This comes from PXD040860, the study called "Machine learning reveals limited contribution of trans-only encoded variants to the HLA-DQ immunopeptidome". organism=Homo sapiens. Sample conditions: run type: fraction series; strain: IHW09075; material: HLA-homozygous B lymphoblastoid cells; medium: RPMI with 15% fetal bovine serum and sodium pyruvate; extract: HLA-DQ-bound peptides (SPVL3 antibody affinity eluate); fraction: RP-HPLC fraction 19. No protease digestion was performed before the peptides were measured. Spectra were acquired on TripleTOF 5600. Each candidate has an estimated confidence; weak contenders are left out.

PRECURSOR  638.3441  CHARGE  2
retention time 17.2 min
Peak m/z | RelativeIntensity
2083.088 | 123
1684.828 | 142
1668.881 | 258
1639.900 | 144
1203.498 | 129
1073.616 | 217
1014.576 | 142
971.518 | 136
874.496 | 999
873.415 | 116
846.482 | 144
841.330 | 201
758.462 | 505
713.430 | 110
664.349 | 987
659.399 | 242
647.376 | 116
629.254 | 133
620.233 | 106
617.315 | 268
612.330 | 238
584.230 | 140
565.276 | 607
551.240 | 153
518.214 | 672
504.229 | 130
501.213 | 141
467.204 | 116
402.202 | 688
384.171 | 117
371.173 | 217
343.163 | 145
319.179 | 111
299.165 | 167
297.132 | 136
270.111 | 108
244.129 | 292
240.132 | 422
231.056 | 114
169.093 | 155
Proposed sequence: AHLDGAVPIPAASG [fairly high]
PTMs: none | Formula: C56H90N16O18 | Monoisotopic mass: 1274.6619 Da | Mass error: +9.2 ppm | Explained intensity: 43% | Bond coverage: 4 of 13 | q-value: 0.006 | From protein: Enolase-phosphatase E1 (ENOPH1, Q9UHY7) | Position in protein: 67-80 | Precursor neutral mass: 1274.674 Da | Residues whose order the peaks leave open: A1-A6, P8-I9, A11-G14
Explained peaks: 402.202: y5; 612.330: y7; 565.276: b6; 664.349: b7; 874.496: b9; 971.518: b10; 846.482: a9; 240.132: int PAA; 343.163: int DGAV